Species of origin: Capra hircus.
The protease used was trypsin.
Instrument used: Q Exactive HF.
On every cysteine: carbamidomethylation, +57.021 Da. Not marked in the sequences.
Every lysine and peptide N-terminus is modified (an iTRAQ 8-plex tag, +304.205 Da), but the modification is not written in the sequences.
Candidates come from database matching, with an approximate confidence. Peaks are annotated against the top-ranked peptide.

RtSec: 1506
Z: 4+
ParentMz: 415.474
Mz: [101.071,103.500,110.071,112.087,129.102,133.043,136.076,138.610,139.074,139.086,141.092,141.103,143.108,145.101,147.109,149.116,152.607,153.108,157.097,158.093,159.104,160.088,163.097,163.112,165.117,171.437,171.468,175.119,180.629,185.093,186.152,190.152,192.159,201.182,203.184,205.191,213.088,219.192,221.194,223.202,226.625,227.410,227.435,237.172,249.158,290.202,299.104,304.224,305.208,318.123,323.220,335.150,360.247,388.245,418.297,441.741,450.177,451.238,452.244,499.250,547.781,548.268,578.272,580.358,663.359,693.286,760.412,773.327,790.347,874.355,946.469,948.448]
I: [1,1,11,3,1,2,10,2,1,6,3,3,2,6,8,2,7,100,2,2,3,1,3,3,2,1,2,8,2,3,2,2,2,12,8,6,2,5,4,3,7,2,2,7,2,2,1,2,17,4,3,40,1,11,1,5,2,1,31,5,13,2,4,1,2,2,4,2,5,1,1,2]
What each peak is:
335.150 → y2
452.244 → b1
547.781 → y6++
175.119 → y1
441.741 → y4++
499.250 → y5++
760.412 → PDKD internal
318.123 → y2-NH3
112.087 → R-NH3 immonium
450.177 → y3
158.093 → y1-NH3
663.359 → DKD internal
133.043 → C(cam) immonium
ID: M[Oxidation]LPDKDCR, probability 99%
Matched intensity: 28% | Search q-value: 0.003 | Precursor neutral mass: 1657.867 Da | Residues the ladder does not order: none